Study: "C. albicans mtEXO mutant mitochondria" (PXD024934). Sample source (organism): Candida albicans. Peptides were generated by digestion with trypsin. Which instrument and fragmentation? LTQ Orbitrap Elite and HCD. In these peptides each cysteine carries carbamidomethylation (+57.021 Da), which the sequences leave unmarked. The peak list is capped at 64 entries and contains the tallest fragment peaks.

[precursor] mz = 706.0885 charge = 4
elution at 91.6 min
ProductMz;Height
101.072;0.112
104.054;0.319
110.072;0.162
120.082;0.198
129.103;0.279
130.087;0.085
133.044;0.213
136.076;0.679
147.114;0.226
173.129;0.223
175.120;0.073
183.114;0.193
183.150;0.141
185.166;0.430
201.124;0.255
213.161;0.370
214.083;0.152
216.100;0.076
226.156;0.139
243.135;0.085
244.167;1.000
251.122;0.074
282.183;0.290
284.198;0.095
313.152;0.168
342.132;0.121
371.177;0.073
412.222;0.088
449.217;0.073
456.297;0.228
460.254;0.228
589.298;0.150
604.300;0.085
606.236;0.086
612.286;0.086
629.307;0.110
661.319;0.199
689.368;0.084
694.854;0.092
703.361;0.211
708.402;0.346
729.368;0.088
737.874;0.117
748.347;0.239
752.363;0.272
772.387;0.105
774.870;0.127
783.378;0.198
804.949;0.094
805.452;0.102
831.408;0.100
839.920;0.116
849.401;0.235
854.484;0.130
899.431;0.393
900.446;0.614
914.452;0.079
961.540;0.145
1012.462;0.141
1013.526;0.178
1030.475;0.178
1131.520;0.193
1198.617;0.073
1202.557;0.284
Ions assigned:
101.072	a1
104.054	Imm-M
110.072	Imm-H
129.103	y1-H2O
130.087	y1-NH3
133.044	Imm-C(cam)
136.076	Imm-Y
147.114	y1
216.100	b2
226.156	y2-H2O
244.167	y2
342.132	internal PED
371.177	internal PIC
449.217	b4-NH3
604.300	y6
612.286	b5-NH3
629.307	b5
661.319	y7
694.854	b12-NH3²⁺
703.361	b12²⁺
748.347	y8
774.870	b13-NH3²⁺
783.378	b13²⁺
831.408	b14-NH3²⁺
839.920	b14²⁺
849.401	y9
1012.462	y10
Rank 1: QSLHYPKPEDPICIMYTSGSTGDPK
Conf.: 99%
Mods: only the fixed ones
Explained intensity: 44%
Bonds covered: 12 of 24
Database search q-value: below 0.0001
Precursor neutral mass: 2820.325 Da
Residues the ladder does not order: Q1-S2, L3-Y5, P6-I12, S20-D23